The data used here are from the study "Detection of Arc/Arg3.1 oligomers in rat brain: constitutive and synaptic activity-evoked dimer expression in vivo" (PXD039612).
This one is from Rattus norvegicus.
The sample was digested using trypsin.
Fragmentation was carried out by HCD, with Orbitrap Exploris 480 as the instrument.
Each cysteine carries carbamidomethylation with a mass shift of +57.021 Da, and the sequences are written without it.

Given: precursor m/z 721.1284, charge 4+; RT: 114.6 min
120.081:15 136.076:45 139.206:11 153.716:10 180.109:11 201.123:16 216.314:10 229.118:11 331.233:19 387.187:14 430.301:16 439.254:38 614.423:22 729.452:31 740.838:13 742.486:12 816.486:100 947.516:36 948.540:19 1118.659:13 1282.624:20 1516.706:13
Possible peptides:
1. AAYSFYNVHTQTPLLDLMSDALVLAK - 90%
Formula: C132H205N31O39S
Precursor error: +3.9 ppm
Bonds covered: 7 of 25
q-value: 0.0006
Protein: Glycylpeptide N-tetradecanoyltransferase 1 (Nmt1, Q8K1Q0)
Position in protein: 418-443
Taxon: Rattus norvegicus
Annotation: 816.486 y8, 136.076 immonium Y, 439.254 internal PLLD, 947.516 y9, 729.452 y7, 614.423 y6, 331.233 y3, 201.123 y2-NH3, 430.301 y4, 120.081 immonium F, 387.187 internal SDAL, 740.838 b13++, 229.118 internal LD